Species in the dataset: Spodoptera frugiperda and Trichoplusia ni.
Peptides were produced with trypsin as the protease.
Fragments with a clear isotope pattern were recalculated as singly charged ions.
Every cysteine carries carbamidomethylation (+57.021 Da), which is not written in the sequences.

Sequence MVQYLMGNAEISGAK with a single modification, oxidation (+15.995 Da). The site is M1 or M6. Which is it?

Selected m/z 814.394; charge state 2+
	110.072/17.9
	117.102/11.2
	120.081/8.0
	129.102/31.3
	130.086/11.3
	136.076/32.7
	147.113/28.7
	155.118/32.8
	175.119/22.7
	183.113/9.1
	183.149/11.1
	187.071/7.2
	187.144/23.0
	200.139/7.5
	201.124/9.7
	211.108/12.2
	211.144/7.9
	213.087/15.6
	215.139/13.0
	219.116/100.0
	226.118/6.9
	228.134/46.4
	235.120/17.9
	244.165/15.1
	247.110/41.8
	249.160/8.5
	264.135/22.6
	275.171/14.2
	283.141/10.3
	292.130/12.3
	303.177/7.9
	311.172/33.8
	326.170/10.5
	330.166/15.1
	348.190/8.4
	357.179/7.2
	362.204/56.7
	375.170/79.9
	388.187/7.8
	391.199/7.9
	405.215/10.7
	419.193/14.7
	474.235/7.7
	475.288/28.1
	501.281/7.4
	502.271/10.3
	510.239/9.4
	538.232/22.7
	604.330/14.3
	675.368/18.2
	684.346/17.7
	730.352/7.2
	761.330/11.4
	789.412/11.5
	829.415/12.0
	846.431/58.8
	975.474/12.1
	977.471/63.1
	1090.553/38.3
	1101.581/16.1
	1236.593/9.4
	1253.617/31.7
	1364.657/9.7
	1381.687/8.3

Site = M1; peptide = M(+15.99)VQYLMGNAEISGAK. Judged by b2 at 247.110, b3 at 375.170 and y10 at 977.471, the fit is to M1 and not to M6.

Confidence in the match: 99%
Identified fragments:
a2 219.116
b3 375.170
y10 977.471
y9 846.431
y4 362.204
internal VQ 228.134
b2 247.110
y11 1090.553
b3-CH4SO 311.172
imm. Y 136.076
y12 1253.617
y1-H2O 129.102
y1 147.113
y5 475.288
b4 538.232
internal QY-CO 264.135
y7 675.368
internal EIS 330.166
y6 604.330
y3 275.171
internal QY 292.130
y9-NH3 829.415
y8 789.412
y1-NH3 130.086
internal QYL 405.215
y13-NH3 1364.657
y2-NH3 201.124
a4 510.239
y12-NH3 1236.593
b2-CH4SO 183.113
y13 1381.687
internal VQY 391.199
b4-CH4SO 474.235
y2-H2O 200.139